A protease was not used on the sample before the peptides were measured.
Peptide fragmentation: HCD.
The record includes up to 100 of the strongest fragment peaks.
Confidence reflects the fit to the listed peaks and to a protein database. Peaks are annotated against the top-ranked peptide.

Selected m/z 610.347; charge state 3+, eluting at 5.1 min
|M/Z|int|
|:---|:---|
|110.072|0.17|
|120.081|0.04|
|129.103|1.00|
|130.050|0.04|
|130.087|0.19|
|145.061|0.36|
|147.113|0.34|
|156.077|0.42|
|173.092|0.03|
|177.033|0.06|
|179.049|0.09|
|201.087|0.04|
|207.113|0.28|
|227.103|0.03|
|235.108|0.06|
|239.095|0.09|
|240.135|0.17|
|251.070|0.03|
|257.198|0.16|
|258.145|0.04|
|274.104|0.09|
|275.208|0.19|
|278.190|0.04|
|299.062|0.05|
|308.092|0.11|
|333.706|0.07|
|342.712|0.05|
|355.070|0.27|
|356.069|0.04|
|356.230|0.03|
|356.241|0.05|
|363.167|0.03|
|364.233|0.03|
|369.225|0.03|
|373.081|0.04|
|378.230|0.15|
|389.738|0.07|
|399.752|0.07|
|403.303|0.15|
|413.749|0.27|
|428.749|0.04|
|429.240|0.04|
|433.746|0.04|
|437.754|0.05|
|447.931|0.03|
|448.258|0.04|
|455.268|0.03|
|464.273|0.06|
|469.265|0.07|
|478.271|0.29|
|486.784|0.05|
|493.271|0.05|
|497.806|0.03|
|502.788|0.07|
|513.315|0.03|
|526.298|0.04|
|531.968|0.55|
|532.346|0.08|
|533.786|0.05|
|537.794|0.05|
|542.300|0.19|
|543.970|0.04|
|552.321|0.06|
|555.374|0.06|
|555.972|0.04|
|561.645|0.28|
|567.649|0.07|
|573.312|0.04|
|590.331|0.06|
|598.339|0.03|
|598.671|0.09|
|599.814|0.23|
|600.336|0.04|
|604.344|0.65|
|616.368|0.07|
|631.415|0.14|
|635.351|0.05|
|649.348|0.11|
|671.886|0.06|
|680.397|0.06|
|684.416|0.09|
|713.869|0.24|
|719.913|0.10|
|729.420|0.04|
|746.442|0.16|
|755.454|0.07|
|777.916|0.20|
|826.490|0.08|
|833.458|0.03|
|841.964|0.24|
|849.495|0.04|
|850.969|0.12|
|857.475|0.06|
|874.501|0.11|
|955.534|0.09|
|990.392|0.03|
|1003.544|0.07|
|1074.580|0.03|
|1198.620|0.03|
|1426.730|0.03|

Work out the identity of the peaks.
y1-H2O 129.103, y1-NH3 130.087, y1 147.113, int. EA-CO 173.092, int. EA 201.087, int. KE-H2O 240.135, y2-H2O 257.198, int. KE 258.145, y2 275.208, b5²⁺ 278.190, b6-H2O²⁺ 333.706, b6²⁺ 342.712, b3 356.241, b7-H2O²⁺ 369.225, b7²⁺ 378.230, y3 403.303, b8²⁺ 413.749, y7-H2O²⁺ 428.749, y7-NH3²⁺ 429.240, y7²⁺ 437.754, b9-H2O²⁺ 469.265, b9²⁺ 478.271, y8-H2O²⁺ 493.271, y4 532.346, b10-NH3²⁺ 533.786, y9²⁺ 537.794, b10²⁺ 542.300, y14³⁺ 543.970, b5 555.374, y10²⁺ 573.312, b11²⁺ 599.814, prec-H2O³⁺ 604.344, y5 631.415, b12²⁺ 649.348, b6 684.416, b13²⁺ 713.869, y6-NH3 729.420, y6 746.442, b7 755.454, b14²⁺ 777.916, b8 826.490, b15-NH3²⁺ 833.458, b15²⁺ 841.964, y7-NH3 857.475, y7 874.501, b9 955.534, y8 1003.544, y9 1074.580, b11 1198.620, b13 1426.730

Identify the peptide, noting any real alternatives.
AKRAKEAAEQDVEKKK [0.99]